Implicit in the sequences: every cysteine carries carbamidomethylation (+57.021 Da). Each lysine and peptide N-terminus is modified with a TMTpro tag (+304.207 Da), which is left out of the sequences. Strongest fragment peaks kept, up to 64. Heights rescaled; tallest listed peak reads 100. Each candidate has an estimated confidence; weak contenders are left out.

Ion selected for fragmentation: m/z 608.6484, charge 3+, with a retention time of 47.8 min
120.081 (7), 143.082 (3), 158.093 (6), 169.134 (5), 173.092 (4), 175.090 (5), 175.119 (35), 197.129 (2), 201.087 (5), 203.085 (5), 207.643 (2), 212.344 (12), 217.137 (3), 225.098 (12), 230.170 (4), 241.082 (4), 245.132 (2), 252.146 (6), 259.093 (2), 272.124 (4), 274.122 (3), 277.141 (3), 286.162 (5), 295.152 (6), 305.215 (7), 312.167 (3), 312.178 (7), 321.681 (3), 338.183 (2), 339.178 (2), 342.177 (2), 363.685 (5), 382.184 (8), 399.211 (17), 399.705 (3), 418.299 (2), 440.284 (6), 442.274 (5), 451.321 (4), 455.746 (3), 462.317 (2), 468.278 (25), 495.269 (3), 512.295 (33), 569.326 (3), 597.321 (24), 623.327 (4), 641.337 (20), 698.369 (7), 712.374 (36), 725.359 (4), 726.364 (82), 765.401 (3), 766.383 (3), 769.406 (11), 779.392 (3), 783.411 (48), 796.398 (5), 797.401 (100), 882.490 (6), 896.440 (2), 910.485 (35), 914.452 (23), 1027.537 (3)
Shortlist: {"YEEALMAAEISHR": 0.99}
Mods: only the fixed ones; Molecular formula: C73[13C]7H127N19[15N]2O25S; Monoisotopic mass: 1822.9208 Da; Intensity explained: 88%; Bond coverage: 12 of 12; Stretches of unproven order: none
Peak labels:
| m/z | ion |
|---|---|
| 143.08 | AA internal |
| 158.09 | y1-NH3 |
| 173.09 | EA-CO internal |
| 175.09 | MA-CO internal |
| 175.12 | y1 |
| 201.09 | EA internal |
| 203.09 | MA internal |
| 217.14 | LM-CO internal |
| 225.10 | SH internal |
| 241.08 | EE-H2O internal |
| 245.13 | LM internal |
| 259.09 | EE internal |
| 272.12 | AAE internal |
| 274.12 | MAA internal |
| 295.15 | y2-NH3 |
| 305.22 | intact tag |
| 312.17 | y5-H2O²⁺ |
| 312.18 | y2 |
| 338.18 | ISH internal |
| 382.18 | y3-NH3 |
| 399.21 | y3 |
| 440.28 | a1 |
| 468.28 | b1 |
| 495.27 | y4-NH3 |
| 512.30 | y4 |
| 569.33 | a2 |
| 597.32 | b2 |
| 623.33 | y5-H2O |
| 641.34 | y5 |
| 698.37 | a3 |
| 712.37 | y6 |
| 726.36 | b3 |
| 765.40 | y7-H2O |
| 766.38 | y7-NH3 |
| 769.41 | a4 |
| 779.39 | b4-H2O |
| 783.41 | y7 |
| 797.40 | b4 |
| 882.49 | a5 |
| 896.44 | y8-H2O |
| 910.49 | b5 |
| 914.45 | y8 |
| 1027.54 | y9 |

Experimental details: This sample is of Rattus norvegicus origin. Peptides were generated by digestion with trypsin. The instrument in this experiment was Orbitrap Fusion; ions were fragmented by HCD.